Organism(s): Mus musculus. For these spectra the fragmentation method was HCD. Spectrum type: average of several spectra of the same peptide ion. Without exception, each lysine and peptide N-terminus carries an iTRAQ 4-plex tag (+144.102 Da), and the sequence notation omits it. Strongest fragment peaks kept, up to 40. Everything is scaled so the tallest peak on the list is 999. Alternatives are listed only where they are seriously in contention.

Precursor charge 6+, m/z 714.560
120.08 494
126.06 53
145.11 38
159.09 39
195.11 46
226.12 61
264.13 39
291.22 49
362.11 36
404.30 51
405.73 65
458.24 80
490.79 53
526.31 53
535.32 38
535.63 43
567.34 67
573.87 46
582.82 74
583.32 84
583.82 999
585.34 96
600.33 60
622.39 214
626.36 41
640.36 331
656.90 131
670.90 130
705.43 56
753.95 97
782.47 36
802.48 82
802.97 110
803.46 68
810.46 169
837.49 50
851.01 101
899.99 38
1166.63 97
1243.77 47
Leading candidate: SKLESFADIFFTPNKTPQPPPPS(ph)PPMKLELK
Certainty: probable
Elemental formula: C183[13C]15H314N42[15N]5O53PS | Calculated monoisotopic mass: 4281.3133 Da | Cleavages seen: 10 of 30 | Source protein: Proline-rich protein 14 (Prr14, Q7TPN9) | Protein positions: 285-315 | Organism: Mus musculus | Order not shown by the fragments: S1-F6, F10-Q18, P21-S23, P25-E29
Matched peaks: imm(F) 120.08, whole tag 145.11, int(PP) 195.11, int(PQ) 226.12, y1 291.22, int(PPS(ph)) 362.11, y2 404.30, b6^2 490.79, b7^2 526.31, y11^3 535.63, y7^2 573.87, b8^2 583.82, int(TPNK) 585.34, y13^3 600.33, y8^2 622.39, b9^2 640.36, y9-H3PO4^2 656.90, y10-H3PO4^2 705.43, y11-H3PO4^2 753.95, y12-H3PO4^2 802.48, y12-H3PO4^2 iso1 802.97, y12-H3PO4^2 iso2 803.46, int(PNKTPQ) 810.46, y13-H3PO4^2 851.01, y13^2 899.99, b8 1166.63, y8 1243.77